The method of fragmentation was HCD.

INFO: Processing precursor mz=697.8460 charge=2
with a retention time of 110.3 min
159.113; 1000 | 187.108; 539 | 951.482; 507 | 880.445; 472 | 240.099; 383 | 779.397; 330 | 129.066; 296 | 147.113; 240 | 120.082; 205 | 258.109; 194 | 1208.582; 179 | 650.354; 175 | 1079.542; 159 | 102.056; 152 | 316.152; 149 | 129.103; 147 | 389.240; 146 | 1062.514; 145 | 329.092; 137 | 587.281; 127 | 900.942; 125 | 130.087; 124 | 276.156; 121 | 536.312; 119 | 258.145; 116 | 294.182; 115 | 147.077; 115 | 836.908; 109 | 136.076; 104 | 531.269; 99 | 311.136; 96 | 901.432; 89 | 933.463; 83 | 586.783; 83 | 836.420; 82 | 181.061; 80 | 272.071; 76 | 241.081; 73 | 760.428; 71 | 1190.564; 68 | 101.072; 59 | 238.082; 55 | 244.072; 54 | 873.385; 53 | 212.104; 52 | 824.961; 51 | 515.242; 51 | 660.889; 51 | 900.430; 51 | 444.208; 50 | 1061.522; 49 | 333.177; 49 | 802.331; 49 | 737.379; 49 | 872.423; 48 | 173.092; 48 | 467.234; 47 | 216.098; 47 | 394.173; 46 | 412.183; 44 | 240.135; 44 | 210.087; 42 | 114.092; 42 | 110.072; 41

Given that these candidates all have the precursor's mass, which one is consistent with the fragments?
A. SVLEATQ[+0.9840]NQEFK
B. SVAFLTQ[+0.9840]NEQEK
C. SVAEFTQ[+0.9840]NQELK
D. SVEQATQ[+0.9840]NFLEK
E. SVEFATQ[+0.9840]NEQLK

SVEQATQ[+0.9840]NFLEK, candidate D.

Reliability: 0.95
Fragment matches: 101.072: Imm-Q, 102.056: Imm-E, 120.082: Imm-F, 129.103: y1-H2O, 130.087: y1-NH3, 147.113: y1, 159.113: a2, 173.092: internal AT, 187.108: b2, 240.099: internal EQ-H2O, 258.109: internal EQ, 258.145: y2-H2O, 276.156: y2, 316.152: b3, 389.240: y3, 444.208: b4, 467.234: y8-H2O++, 515.242: b5, 531.269: y9-H2O++, 536.312: y4, 650.354: y5, 779.397: y6, 880.445: y7, 933.463: y8-H2O, 951.482: y8, 1061.522: y9-H2O, 1062.514: y9-NH3, 1079.542: y9, 1190.564: y10-H2O, 1208.582: y10